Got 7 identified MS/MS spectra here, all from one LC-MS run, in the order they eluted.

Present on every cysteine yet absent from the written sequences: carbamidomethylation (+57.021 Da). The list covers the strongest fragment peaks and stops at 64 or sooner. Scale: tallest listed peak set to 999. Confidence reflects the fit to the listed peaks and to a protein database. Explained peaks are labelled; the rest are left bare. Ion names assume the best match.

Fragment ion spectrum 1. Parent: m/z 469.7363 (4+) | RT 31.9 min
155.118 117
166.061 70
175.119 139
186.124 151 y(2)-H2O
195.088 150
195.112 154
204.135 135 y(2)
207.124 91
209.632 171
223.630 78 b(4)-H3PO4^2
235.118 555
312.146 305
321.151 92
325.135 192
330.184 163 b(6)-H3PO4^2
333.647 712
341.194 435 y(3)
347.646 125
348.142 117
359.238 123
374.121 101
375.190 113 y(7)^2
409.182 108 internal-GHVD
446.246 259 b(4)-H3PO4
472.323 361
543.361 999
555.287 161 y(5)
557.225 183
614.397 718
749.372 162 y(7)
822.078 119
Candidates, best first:
* T[Phospho]KPHVNVGTIGHVDHGK 0.85
Mods: phosphorylation on T1
Source protein: Elongation factor Tu (tufA, A6TEX7)
Protein's organism: Klebsiella pneumoniae
Order taken from the database: T1-I10, G11-H12, V13-D14, G16-K17

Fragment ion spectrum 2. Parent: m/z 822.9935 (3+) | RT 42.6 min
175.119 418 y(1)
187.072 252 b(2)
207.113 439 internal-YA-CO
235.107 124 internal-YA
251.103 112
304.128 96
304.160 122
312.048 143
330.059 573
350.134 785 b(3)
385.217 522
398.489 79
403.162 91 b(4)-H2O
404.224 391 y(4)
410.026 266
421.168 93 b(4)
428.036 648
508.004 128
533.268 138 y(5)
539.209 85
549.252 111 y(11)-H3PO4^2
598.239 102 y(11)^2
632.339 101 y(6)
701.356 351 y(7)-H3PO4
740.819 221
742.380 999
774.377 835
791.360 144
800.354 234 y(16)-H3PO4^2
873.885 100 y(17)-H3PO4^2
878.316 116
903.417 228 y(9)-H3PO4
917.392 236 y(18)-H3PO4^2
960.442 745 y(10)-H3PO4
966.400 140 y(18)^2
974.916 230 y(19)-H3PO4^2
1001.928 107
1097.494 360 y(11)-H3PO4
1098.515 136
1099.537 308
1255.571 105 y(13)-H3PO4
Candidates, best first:
* ADYADSFTENGTHGSDS[Phospho]VESAAR 0.98
Mods: phosphorylation on S17
Source protein: Nucleoside diphosphate kinase (ndk, A6TCD7)
Protein's organism: Klebsiella pneumoniae
Order taken from the database: A1-D2, S6-T12, H13-S17, S20-A22

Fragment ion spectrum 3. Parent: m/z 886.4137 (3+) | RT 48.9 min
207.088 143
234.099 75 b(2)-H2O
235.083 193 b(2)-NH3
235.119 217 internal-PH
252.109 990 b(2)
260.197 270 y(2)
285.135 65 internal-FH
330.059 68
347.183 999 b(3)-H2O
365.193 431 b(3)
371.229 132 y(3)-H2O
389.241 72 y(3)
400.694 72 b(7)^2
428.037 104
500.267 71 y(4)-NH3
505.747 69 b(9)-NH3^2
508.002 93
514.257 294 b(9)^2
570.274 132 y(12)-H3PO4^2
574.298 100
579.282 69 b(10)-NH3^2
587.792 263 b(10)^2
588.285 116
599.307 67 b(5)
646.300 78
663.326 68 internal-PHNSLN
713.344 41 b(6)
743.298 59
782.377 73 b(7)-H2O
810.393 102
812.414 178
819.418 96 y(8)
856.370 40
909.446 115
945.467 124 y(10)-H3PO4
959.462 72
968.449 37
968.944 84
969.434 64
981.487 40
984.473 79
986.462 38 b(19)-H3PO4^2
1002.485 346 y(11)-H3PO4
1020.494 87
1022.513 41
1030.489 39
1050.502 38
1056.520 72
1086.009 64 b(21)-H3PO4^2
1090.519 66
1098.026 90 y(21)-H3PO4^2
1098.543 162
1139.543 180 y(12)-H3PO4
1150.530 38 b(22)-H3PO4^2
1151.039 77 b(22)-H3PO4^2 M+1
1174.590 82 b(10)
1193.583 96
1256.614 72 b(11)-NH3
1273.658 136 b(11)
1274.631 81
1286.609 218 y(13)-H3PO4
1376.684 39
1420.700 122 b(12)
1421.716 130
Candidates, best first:
* HNLPHNSLNFVFHGGS[Phospho]GSSAQEIK 0.90
Mods: phosphorylation on S16
Order taken from the database: H1-N2, P4-H5, L8-N9, H13-S16, G17-Q21, I23-K24

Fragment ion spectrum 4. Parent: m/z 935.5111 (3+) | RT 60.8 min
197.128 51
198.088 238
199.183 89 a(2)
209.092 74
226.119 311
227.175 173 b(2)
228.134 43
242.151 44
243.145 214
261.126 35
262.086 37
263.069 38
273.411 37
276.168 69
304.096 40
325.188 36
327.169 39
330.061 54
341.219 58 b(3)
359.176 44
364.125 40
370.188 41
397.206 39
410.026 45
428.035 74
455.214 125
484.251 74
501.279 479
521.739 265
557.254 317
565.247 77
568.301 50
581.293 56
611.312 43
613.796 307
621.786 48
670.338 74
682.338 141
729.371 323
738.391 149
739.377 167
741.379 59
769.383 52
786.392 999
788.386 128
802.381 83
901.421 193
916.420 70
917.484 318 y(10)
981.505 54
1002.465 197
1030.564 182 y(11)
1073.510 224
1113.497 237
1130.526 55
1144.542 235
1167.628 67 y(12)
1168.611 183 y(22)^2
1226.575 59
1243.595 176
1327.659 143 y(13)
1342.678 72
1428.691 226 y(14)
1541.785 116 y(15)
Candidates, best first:
* ILNKPVEELNIITCHLGNGGSVSAIR 0.90
Mods: only the fixed ones
Order taken from the database: P5-I11, G17-R26

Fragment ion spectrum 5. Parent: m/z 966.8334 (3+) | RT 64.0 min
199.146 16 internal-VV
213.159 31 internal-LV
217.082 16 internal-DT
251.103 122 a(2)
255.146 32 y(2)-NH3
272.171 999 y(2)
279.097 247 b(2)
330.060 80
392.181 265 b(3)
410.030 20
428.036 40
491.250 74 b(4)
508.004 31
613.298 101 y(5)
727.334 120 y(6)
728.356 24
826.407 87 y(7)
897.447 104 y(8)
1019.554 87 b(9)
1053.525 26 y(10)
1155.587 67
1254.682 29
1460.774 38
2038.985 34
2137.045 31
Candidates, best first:
* DYLVVATTRPETLLGDTGVAVNPEDPR 0.90
Mods: none
Order taken from the database: D1-Y2, V5-R9, P10-T17, G18-V19, P23-D25, P26-R27

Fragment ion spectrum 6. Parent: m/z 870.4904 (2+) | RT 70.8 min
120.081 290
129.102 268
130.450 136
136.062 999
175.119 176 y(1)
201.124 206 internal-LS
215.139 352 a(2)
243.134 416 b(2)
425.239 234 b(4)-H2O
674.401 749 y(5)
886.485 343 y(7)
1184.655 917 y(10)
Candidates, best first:
* ELLSIGIQPDILICR 0.90
Mods: only the fixed ones
Source protein: CTP synthase (pyrG, A6TD54)
Protein's organism: Klebsiella pneumoniae
Order taken from the database: E1-L2, L3-I5, G6-Q8, P9-D10, I11-C14

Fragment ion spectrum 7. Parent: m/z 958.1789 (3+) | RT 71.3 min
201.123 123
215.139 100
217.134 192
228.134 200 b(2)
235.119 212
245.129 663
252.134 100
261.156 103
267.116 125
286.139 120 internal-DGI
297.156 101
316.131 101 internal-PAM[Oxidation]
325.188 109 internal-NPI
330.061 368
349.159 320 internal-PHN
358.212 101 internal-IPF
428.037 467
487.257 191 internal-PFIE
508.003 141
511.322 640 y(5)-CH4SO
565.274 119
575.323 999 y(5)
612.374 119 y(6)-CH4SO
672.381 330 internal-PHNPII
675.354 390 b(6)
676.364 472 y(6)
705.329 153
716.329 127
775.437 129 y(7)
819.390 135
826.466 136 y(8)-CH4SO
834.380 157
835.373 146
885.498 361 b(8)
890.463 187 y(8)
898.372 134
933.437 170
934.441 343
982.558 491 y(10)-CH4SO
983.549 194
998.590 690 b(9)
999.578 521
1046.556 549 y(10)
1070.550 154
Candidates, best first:
* LNVPHNPIIPFIEGDGIGVDVTPAM[Oxidation]LK 0.90
Mods: oxidation on M25
Order taken from the database: L1-N2, V3-N6, P7-I8, P10-I17, G18-V19, P23-K27

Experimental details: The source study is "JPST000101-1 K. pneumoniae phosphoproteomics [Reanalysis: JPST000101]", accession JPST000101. Origin (species): Klebsiella pneumoniae. Conditions of this sample: extract: phosphopeptide enrichment. The proteins were cleaved with trypsin. What were the spectra measured on? TripleTOF 5600.